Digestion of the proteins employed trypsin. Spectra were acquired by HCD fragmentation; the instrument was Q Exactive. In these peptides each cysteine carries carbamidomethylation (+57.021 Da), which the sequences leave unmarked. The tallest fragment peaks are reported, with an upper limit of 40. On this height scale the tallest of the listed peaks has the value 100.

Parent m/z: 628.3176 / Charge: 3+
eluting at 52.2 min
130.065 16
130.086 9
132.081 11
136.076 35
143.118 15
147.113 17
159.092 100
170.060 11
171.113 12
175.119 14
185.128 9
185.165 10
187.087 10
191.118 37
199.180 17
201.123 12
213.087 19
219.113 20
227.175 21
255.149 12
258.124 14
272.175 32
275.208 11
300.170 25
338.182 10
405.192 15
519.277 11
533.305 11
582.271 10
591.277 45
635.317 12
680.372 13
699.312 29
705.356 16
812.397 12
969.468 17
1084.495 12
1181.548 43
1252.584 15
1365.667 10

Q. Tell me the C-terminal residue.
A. K = lysine.

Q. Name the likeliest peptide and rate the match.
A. FAWLLAPDTYWDEKK (0.99)

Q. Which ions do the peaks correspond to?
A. 159.092 = Imm-W, 591.277 = y9²⁺, 1181.548 = y9, 191.118 = a2, 136.076 = Imm-Y, 272.175 = int WL-CO, 300.170 = int WL, 227.175 = int LL, 219.113 = b2, 213.087 = int PD, 199.180 = int LL-CO, 969.468 = y7, 147.113 = y1, 705.356 = y5, 405.192 = b3, 1252.584 = y10, 258.124 = int AW, 1084.495 = y8, 519.277 = y4, 275.208 = y2, 1365.667 = y11, 582.271 = y9-H2O²⁺, 185.128 = int LA, 130.086 = y1-NH3

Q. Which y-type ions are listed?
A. y1, y2, y4, y5, y7, y8, y9, y10 and y11.

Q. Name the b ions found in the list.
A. b2 and b3.

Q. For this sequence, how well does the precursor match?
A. The calculated m/z comes out at 628.3173, for an error of +0.4 ppm.

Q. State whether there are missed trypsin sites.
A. 1, located after K14.